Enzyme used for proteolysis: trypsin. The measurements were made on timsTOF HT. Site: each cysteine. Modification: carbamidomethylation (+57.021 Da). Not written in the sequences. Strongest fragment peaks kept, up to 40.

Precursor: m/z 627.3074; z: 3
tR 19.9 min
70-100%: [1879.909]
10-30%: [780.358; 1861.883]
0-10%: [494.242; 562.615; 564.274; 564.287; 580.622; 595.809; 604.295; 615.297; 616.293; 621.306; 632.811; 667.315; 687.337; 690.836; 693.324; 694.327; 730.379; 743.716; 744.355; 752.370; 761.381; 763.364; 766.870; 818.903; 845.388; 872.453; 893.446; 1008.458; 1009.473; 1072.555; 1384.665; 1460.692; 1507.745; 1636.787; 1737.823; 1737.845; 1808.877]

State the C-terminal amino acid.
The residue is lysine (K).

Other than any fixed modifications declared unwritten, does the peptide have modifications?
Modifications to report: none.

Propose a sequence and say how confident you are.
AATEKDAGKDISESGAMAK
Conf.: 99%

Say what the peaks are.
564.287: y6, 693.324: y7, 780.358: y8, 893.446: y9, 1008.458: y10, 632.811: y13++, 1507.745: y15, 1636.787: y16, 818.903: y16++, 1737.823: y17, 1808.877: y18, 616.293: b6, 687.337: b7, 744.355: b8, 872.453: b9, 494.242: b10++, 1460.692: b15, 621.306: parent-H2O+++, 1879.909: parent